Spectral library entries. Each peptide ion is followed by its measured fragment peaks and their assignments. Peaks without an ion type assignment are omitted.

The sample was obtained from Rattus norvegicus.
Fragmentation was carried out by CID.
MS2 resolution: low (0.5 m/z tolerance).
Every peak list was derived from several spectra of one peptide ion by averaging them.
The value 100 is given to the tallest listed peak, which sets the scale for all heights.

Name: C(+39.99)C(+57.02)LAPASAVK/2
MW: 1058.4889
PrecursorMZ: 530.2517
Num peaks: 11
304.10 3 b2+
417.00 17 b3+
417.90 2 b3+ iso1
488.00 80 b4+
489.10 5 b4+ iso1
572.30 100 y6+
573.30 8 y6+ iso1
643.40 10 y7+
756.40 3 y8+
913.20 14 b9+
914.20 2 b9+ iso1
Reliability: 99%

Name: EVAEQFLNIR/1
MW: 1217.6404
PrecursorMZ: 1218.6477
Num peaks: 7
686.30 5 b6-H2O+
790.40 17 y6+
791.40 1 y6+ iso1
1026.40 3 b9-H2O+
1089.50 14 y9+
1090.60 1 y9+ iso1
1200.50 100 prec-H2O+
Reliability: 99%

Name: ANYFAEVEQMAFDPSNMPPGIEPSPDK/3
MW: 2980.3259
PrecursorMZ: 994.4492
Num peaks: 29
543.30 21 y5+
654.30 15 y6-H2O+
672.40 36 y6+
733.60 63 y14++
778.30 16 b7-NH3+
791.00 92 y15++
864.60 45 y16++
900.00 59 y17++
924.20 18 b8+
965.60 27 y18++
973.20 100 b17++
1029.60 25 y19++
1036.50 98 y10+
1037.60 41 y10+ iso1
1052.40 15 b9+
1094.20 40 y20++
1143.60 43 y21++
1155.80 33 b21++
1167.30 16 y11+
1183.40 33 b10+
1184.50 19 b10+ iso1
1220.40 17 b22++
1243.30 18 y23++
1254.40 32 b11+
1255.40 21 b11+ iso1
1401.40 63 b12+
1402.50 35 b12+ iso1
1945.70 25 b17+
1946.60 24 b17+ iso1
Reliability: 99%